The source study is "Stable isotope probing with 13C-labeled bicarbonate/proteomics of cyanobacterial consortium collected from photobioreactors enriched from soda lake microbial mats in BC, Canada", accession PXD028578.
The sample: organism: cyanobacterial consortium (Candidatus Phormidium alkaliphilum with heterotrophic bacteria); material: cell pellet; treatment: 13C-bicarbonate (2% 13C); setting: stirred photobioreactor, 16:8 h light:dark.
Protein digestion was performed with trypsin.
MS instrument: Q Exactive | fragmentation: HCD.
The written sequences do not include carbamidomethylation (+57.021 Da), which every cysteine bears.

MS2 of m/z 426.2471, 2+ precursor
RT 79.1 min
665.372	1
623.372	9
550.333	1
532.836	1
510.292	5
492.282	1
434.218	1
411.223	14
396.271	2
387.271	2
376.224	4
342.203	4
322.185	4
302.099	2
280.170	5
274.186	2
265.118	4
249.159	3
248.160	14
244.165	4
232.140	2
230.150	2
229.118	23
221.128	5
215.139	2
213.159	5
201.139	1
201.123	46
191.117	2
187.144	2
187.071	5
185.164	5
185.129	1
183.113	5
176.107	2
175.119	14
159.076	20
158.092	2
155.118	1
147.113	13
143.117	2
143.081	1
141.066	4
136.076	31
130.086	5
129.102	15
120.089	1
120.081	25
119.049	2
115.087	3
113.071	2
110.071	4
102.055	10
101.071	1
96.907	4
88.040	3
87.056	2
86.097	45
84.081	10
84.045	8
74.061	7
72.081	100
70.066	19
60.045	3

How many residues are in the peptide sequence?
7 residues long.

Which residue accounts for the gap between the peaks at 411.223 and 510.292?
The distance between the peaks is 99.069, which fits the residue mass of valine (V), 99.068.

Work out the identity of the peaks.
y(1) = 147.11 | y(2) = 248.16 | y(3) = 411.22 | y(4) = 510.29 | y(5) = 623.37 | b(2) = 229.12 | b(3) = 342.20 | y(1)-H2O = 129.10 | y(1)-NH3 = 130.09 | y(2)-H2O = 230.15 | y(4)-H2O = 492.28 | a(2) = 201.12 | LV-CO internal = 185.16 | LV internal = 213.16 | YT internal = 265.12 | LVY internal = 376.22 | imm V = 72.08 | imm T = 74.06 | imm E-H2O = 84.05 | imm K-NH3 = 84.08 | imm L/I = 86.10 | imm E = 102.06 | imm Y = 136.08

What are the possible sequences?
VELVYTK - 99%